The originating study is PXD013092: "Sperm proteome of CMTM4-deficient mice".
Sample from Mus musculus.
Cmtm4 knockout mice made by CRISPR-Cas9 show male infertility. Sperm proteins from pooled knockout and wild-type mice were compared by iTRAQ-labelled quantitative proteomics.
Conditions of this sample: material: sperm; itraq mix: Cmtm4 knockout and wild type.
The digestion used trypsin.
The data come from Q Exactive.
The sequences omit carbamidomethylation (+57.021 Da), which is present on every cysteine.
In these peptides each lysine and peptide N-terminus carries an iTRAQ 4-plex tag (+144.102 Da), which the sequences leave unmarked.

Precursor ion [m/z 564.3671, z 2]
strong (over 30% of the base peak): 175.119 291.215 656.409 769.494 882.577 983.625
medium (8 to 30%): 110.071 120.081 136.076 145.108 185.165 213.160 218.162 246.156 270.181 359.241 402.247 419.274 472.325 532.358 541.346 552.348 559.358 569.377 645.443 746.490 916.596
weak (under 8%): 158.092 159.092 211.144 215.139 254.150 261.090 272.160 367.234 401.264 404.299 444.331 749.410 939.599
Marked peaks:
145.11  cleaved tag
158.09  y1-NH3
175.12  y1
218.16  a1
246.16  b1
359.24  b2
444.33  a3
472.33  b3
541.35  b4-H2O
552.35  y5-NH3
559.36  b4
569.38  y5
656.41  b5
769.49  b6
882.58  b7
ID: TLLSPLLAR - secure, 99%
Backbone bonds with an ion: 8 of 8 | Protein match: Ectonucleoside triphosphate diphosphohydrolase 7 (Entpd7, Q3TCT4) | Precursor neutral mass: 1126.720 Da | Order taken from the database: none